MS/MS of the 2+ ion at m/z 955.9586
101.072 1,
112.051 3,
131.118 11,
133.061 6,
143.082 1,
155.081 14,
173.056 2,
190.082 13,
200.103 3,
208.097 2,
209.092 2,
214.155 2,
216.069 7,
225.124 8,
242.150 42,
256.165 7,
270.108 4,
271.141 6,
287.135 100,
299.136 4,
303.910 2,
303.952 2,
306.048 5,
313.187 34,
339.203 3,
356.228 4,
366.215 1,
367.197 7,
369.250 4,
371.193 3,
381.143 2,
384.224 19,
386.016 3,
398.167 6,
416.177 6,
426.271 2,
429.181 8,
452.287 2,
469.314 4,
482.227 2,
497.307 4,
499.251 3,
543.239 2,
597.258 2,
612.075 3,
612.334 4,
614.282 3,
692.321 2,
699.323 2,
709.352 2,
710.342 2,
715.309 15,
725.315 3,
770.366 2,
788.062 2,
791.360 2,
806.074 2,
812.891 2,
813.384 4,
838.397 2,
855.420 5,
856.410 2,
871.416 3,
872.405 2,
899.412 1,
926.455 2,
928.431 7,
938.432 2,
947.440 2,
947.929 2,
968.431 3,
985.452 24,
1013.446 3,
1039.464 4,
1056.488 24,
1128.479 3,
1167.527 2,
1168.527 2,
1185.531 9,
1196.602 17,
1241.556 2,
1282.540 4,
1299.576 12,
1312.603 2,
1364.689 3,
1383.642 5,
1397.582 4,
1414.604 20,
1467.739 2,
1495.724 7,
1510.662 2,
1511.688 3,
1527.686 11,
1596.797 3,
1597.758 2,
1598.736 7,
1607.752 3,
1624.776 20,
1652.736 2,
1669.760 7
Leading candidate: LQAALDNEAGGRPAMEPGN
Estimated probability: 99%
Also possible: nothing close
Formula: C78H127N25O29S | Backbone bonds with an ion: 17 of 18 | Protein: Heterogeneous nuclear ribonucleoprotein U (Hnrnpu, Q8VEK3) | Protein positions: 38-56 | Observed mass: 1909.903 Da | Peptide ends: one end was not made by the enzyme | Residues whose order the peaks leave open: P13-A14
Matched peaks: 101.072 Q immonium, 133.061 y(1), 143.082 internal AA, 155.081 internal PG, 173.056 y(2)-NH3, 190.082 y(2), 200.103 internal QA, 214.155 a(2), 225.124 b(2)-NH3, 242.150 b(2), 256.165 internal AAL, 270.108 y(3)-NH3, 271.141 internal QAA, 287.135 y(3), 313.187 b(3), 356.228 a(4), 366.215 b(4)-H2O, 367.197 b(4)-NH3, 371.193 internal AALD, 384.224 b(4), 398.167 y(4)-H2O, 416.177 y(4), 429.181 internal PAME, 469.314 a(5), 497.307 b(5), 612.334 b(6), 709.352 b(7)-NH3, 715.309 y(7), 812.891 b(16)²⁺, 838.397 b(8)-NH3, 855.420 b(8), 871.416 y(8), 899.412 y(18)²⁺, 926.455 b(9), 928.431 y(9), 947.440 parent-NH3²⁺, 968.431 y(10)-NH3, 985.452 y(10), 1039.464 y(11)-NH3, 1056.488 y(11), 1167.527 y(12)-H2O, 1168.527 y(12)-H2O isotope, 1185.531 y(12), 1196.602 b(12), 1282.540 y(13)-NH3, 1299.576 y(13), 1364.689 b(14), 1397.582 y(14)-NH3, 1414.604 y(14), 1467.739 a(15), 1495.724 b(15), 1510.662 y(15)-NH3, 1527.686 y(15), 1598.736 y(16), 1607.752 b(16)-NH3, 1624.776 b(16), 1652.736 y(17)-NH3, 1669.760 y(17)

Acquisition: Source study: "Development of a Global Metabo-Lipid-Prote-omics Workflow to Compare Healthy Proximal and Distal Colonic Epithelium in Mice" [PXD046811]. The biological source of the sample is Mus musculus. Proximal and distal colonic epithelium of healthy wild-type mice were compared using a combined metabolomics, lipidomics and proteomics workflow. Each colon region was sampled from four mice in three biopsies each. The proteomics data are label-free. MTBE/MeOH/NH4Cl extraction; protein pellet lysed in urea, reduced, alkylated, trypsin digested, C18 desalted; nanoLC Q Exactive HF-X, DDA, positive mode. Conditions of this sample: genotype: wild type; health: healthy. Cleavage enzyme: trypsin. Recorded with HCD fragmentation (instrument: Q Exactive HF-X).